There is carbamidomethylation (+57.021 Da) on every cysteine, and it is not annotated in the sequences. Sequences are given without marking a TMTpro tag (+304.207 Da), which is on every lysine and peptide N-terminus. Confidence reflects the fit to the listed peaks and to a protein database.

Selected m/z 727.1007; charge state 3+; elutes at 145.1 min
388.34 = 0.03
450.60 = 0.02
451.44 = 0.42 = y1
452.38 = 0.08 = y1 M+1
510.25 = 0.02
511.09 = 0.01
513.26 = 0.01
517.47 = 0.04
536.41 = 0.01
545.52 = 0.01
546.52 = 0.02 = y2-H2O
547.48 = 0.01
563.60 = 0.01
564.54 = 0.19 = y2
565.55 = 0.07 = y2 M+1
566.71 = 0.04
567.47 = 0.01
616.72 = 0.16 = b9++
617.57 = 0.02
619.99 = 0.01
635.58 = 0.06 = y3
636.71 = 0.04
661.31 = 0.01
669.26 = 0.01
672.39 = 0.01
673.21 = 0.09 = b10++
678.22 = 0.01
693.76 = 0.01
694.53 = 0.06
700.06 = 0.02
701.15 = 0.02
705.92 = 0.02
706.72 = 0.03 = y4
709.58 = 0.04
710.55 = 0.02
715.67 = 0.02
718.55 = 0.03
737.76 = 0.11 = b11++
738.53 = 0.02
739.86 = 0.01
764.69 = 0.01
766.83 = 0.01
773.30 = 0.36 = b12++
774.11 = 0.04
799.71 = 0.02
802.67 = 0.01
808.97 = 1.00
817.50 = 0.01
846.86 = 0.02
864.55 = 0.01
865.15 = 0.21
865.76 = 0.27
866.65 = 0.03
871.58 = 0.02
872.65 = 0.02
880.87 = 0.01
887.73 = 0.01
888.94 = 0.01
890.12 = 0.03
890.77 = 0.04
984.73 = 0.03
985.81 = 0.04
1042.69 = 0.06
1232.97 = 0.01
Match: EQAADSILVLEAALK
Confidence: 90%
Formula: C85[13C]14H169N19[15N]4O30 | Calculated monoisotopic mass: 2178.2757 Da | Mass error: +2.1 ppm | Backbone bonds with an ion: 6 of 14 | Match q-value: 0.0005 | From protein: Integrator complex subunit 8 (INTS8, Q75QN2) | Protein's organism: Homo sapiens | Measured neutral mass: 2178.280 Da | Order not shown by the fragments: E1-V9

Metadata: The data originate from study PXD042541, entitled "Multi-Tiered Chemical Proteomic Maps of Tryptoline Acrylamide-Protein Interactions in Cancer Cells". Source organism: Homo sapiens. Sample details: strain: Ramos; material: cells. The proteins had been digested by trypsin. Note that fragmentation was by CID. Expect fragment mass errors of up to 0.5 m/z.